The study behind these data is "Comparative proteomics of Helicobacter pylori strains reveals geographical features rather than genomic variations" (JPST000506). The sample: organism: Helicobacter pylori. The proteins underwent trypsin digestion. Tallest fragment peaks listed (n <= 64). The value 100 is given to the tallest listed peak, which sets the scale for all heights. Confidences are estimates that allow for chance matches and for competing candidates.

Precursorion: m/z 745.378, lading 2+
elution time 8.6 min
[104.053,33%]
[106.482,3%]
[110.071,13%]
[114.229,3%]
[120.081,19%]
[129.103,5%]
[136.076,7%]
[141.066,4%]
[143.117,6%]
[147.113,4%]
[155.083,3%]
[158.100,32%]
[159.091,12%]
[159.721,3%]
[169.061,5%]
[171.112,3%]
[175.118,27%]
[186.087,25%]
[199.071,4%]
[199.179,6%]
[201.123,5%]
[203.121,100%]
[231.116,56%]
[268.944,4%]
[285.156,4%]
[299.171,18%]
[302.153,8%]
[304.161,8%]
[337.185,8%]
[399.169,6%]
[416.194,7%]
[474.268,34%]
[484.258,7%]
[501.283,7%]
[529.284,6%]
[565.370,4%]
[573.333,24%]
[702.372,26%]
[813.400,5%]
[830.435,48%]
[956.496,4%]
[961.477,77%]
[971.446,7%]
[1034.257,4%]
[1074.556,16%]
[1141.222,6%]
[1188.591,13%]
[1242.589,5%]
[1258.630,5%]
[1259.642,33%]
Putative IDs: {"MVANLMQEVGIER": "confident"}
Elemental formula: C62H108N18O20S2
Monoisotopic mass: 1488.7429 Da
Intensity explained: 76%
Cleavages seen: 10 of 12
Protein match: Ribose-phosphate pyrophosphokinase (prs, P56184)
Species: Helicobacter pylori
Peak labels: immonium M (104.053), internal VA-CO (143.117), internal VA (171.112), y1 (175.118), internal AN (186.087), a2 (203.121), b2 (231.116), internal VAN (285.156), internal ANL (299.171), b3 (302.153), y2 (304.161), b4-NH3 (399.169), b4 (416.194), y4 (474.268), a5 (501.283), b5 (529.284), y5 (573.333), y6 (702.372), y7-NH3 (813.400), y7 (830.435), y8 (961.477), y9 (1074.556), y10 (1188.591), y11 (1259.642)